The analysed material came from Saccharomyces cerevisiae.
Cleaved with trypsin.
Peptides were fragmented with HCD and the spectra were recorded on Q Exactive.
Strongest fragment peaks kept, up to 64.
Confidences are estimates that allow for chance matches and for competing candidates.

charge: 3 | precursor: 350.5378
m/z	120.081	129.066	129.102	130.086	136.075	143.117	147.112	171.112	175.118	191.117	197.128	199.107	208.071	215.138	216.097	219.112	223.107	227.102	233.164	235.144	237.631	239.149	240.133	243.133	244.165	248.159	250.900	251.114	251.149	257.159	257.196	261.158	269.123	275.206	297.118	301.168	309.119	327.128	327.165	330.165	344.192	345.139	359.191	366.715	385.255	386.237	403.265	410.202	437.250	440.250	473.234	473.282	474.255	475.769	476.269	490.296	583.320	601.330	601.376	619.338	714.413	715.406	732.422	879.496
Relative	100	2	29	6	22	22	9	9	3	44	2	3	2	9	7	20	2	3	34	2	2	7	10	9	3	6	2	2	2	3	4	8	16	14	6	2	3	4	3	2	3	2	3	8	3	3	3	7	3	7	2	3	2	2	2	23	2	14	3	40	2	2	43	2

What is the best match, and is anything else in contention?
VAFLESQKK
Posterior probability: 0.99

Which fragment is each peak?
  120.081 Imm-F
  129.102 y(1)-H2O+
  130.086 y(1)-NH3+
  143.117 a(2)+
  147.112 y(1)+
  171.112 b(2)+
  191.117 int. AF-CO
  215.138 int. LE-CO
  216.097 int. SQ
  219.112 int. AF
  233.164 int. FL-CO
  243.133 int. LE
  257.159 int. QK
  257.196 y(2)-H2O+
  261.158 int. FL
  275.206 y(2)+
  301.168 y(5)-H2O++
  327.128 int. ESQ-H2O
  330.165 int. LES
  344.192 int. SQK
  345.139 int. ESQ
  366.715 y(6)++
  385.255 y(3)-H2O+
  386.237 y(3)-NH3+
  403.265 y(3)+
  440.250 y(7)++
  473.234 int. ESQK
  475.769 y(8)++
  476.269 y(8)++ isotope
  490.296 y(4)+
  601.330 y(5)-H2O+
  619.338 y(5)+
  714.413 y(6)-H2O+
  732.422 y(6)+
  879.496 y(7)+

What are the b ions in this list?
b2.

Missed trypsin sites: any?
Uncut after K8; total 1.

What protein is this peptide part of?
NADPH--cytochrome P450 reductase (NCP1, P16603), residues 556 to 564.

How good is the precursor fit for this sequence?
Taking 350.5378 as the calculated m/z, the error equals -0.1 ppm.